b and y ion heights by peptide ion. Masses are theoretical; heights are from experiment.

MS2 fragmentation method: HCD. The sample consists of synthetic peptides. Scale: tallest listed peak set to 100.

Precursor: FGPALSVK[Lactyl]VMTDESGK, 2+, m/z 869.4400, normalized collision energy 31
1252.609;100.0 = y11
1066.509;82.1 = y9
866.392;80.9 = y8
373.187;72.4 = b4
1165.577;51.6 = y10
767.395;49.5 = y14++
767.324;49.0 = y7
147.113;48.8 = y1
486.271;42.4 = b5
636.284;41.6 = y6
302.150;35.7 = b3
1365.693;32.9 = y12
420.209;30.9 = y4
602.326;27.9 = b11++
291.166;23.7 = y3
204.134;22.2 = y2
535.236;11.0 = y5
573.303;9.7 = b6
971.556;9.3 = b9
1436.730;9.2 = y13
1203.644;7.7 = b11
683.350;6.7 = y12++
1102.597;6.1 = b10
724.361;5.9 = b13++
205.097;5.4 = b2
796.387;4.6 = b15++
672.372;2.5 = b7
1590.804;2.3 = y15
872.488;2.2 = b8
533.758;2.1 = y9++
795.906;1.9 = y15++

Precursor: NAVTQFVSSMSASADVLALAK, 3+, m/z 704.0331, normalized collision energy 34
285.156;100.0 = b3
887.520;95.9 = y9
1045.589;88.8 = y11
186.087;73.9 = b2
729.451;59.2 = y7
661.330;55.5 = b6
402.271;48.5 = y4
800.488;46.5 = y8
958.557;44.0 = y10
515.355;40.6 = y5
218.150;36.7 = y2
614.424;34.4 = y6
147.113;32.9 = y1
331.234;30.0 = y3
760.399;25.4 = b7
1350.693;23.0 = y14
514.262;22.4 = b5
386.203;15.9 = b4
847.431;10.2 = b8
1176.629;9.9 = y12
934.463;8.4 = b9
365.229;7.9 = y7++
1449.762;7.2 = y15
1263.661;5.8 = y13

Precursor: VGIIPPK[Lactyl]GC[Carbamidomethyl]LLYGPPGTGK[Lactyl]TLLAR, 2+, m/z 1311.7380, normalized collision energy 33
1239.706;100.0 = y12
1182.684;72.1 = y11
270.181;58.0 = b3
1402.769;57.1 = y13
1515.853;28.0 = y14
175.119;14.5 = y1
1085.631;12.2 = y10
830.509;11.4 = y7
1628.937;10.4 = y15
1845.989;10.0 = y17
573.372;6.0 = y5
472.324;5.6 = y4
246.156;5.1 = y2
383.265;4.8 = b4
988.579;4.8 = y9
359.240;3.6 = y3
157.097;3.4 = b2

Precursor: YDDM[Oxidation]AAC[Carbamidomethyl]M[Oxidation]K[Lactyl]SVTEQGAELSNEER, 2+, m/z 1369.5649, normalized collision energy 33
1362.613;100.0 = y12
1004.464;64.9 = y9
1548.714;52.9 = y14
634.279;41.0 = y5
1132.523;32.3 = y10
747.363;31.0 = y6
175.119;26.8 = y1
1461.682;26.1 = y13
876.406;25.4 = y7
1261.566;24.1 = y11
394.124;18.0 = b3
304.162;16.0 = y2

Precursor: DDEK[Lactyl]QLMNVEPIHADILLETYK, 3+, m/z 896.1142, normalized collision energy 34
1412.778;100.0 = y12
147.113;79.8 = y1
601.824;72.3 = y10++
1202.642;66.9 = y10
231.061;61.8 = b2
801.362;61.3 = b6
706.893;58.1 = y12++
1065.583;56.2 = y9
411.224;50.7 = y3
560.220;48.8 = b4
310.176;47.7 = y2
688.278;41.1 = b5
1541.821;34.4 = y13
994.546;31.4 = y8
360.104;31.3 = b3
653.350;27.0 = y5
540.266;25.4 = y4
637.782;24.0 = b10++
766.435;24.0 = y6
943.490;22.6 = y16++
1315.726;19.9 = y11
771.414;18.4 = y13++
1000.032;16.8 = y17++
877.970;14.4 = y15++

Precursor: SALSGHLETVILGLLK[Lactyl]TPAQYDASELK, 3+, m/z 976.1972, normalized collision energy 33
1121.547;100.0 = y10
1108.600;56.6 = b11
995.516;54.3 = b10
1222.595;50.2 = y11
1278.705;37.4 = b13
547.309;27.8 = y5
147.113;26.2 = y1
260.197;21.5 = y2
1391.789;19.6 = b14
553.273;18.7 = b6
1504.873;18.5 = b15
666.357;15.4 = b7
662.336;14.3 = y6
1221.684;14.1 = b12
903.522;13.9 = b17++
1422.711;13.5 = y12
795.400;11.6 = b8

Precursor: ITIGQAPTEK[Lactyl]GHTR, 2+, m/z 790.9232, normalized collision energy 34
997.506;100.0 = y8
1068.543;38.1 = y9
1253.623;32.9 = y11
215.139;18.1 = b2
499.257;13.4 = y8++
670.363;8.7 = y5
470.247;8.7 = y4
1366.707;8.4 = y12
1196.602;8.2 = y10
627.315;6.3 = y11++
175.119;6.3 = y1
900.453;5.3 = y7
534.775;5.2 = y9++
799.406;4.5 = y6
683.857;3.5 = y12++
276.167;3.1 = y2
584.340;2.7 = b6
413.226;2.4 = y3
385.245;2.2 = b4
513.303;2.1 = b5
734.381;1.4 = y13++
1467.755;1.1 = y13
598.805;0.8 = y10++
450.730;0.7 = y7++
328.223;0.6 = b3

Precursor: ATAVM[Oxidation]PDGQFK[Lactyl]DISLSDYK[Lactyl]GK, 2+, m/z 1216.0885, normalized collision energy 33
969.489;100.0 = y8
769.373;67.8 = y6
404.250;60.3 = y3
343.198;60.1 = b4
1197.600;54.8 = y10
567.314;52.9 = y4
1082.573;48.7 = y9
1941.944;37.9 = y16
204.134;37.7 = y2
1397.716;35.7 = y11
882.457;35.1 = y7
244.129;32.7 = b3
682.341;29.2 = y5
1544.784;29.0 = y12
490.233;22.8 = b5
971.476;22.0 = y16++
1729.864;21.3 = y14
173.092;12.9 = b2
147.113;9.0 = y1
1180.570;4.5 = y20++
887.393;4.1 = b9
1672.843;3.8 = y13
599.304;3.2 = y10++
1034.461;2.8 = b10